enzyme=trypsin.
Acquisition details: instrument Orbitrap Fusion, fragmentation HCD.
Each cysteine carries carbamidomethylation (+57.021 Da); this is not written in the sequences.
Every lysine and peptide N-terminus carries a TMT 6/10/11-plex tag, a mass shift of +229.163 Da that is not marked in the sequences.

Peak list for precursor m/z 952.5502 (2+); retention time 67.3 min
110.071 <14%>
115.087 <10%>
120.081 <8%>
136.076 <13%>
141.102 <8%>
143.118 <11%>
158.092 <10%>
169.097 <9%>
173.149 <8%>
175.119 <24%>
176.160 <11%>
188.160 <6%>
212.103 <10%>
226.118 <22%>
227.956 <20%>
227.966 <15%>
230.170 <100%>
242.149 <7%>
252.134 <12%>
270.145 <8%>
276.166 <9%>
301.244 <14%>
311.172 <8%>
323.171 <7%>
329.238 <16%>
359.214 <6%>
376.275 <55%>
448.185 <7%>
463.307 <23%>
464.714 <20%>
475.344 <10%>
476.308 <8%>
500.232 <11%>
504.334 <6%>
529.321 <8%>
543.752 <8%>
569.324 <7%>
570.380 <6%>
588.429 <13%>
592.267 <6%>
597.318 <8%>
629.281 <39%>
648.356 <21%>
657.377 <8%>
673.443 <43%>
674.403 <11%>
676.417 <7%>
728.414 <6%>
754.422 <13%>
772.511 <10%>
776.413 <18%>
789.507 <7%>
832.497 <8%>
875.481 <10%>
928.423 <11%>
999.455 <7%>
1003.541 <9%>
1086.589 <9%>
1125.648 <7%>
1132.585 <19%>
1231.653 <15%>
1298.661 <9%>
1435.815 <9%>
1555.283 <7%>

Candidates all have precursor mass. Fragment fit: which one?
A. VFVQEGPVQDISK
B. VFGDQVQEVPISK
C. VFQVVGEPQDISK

VFGDQVQEVPISK, listed as B. Matched ions (b and y): 4 for A, 12 for B and 4 for C.

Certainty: 0.99
Fragment ions: 376.28 (y1), 463.31 (y2), 673.44 (y4), 772.51 (y5), 329.24 (b1), 476.31 (b2), 648.36 (b4), 776.41 (b5), 875.48 (b6), 1003.54 (b7), 1132.59 (b8), 1231.65 (b9), 301.24 (a1), 448.19 (int. FGDQ), 120.08 (imm F), 230.17 (tag ion)